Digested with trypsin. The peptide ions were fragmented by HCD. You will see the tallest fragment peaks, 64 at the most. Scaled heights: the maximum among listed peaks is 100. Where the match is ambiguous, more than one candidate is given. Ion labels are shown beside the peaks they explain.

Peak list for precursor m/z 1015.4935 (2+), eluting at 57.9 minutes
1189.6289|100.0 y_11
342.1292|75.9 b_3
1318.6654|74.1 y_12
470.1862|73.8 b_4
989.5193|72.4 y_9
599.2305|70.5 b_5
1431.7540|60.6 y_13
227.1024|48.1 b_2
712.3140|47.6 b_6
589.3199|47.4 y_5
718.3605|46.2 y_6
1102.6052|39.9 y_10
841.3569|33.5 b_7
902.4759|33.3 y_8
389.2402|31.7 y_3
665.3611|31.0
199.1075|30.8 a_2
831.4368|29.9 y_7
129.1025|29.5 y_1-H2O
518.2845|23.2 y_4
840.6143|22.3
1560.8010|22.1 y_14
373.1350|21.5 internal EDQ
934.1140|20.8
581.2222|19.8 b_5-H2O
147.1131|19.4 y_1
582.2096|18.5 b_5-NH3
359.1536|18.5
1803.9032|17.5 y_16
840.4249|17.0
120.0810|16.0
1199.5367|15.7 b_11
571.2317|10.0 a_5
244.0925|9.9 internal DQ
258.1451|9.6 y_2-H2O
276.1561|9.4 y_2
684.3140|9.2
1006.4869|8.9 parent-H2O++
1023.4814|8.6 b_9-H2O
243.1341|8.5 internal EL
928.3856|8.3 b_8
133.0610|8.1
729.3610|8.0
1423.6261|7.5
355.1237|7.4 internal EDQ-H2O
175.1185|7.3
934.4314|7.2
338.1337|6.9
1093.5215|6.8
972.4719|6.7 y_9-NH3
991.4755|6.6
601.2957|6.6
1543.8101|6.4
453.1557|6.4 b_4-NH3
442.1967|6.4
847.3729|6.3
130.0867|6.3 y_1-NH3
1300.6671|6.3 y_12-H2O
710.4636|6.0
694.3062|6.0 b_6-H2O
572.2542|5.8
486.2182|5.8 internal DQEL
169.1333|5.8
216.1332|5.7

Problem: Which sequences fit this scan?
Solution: PEDQELESLSAIEAELEK
Confidence: high
Runners-up: none in contention

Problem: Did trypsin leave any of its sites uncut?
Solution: Missed cleavages: none.

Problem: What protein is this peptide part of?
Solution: Chromogranin-A (CHGA, P10645), residues 429 to 446.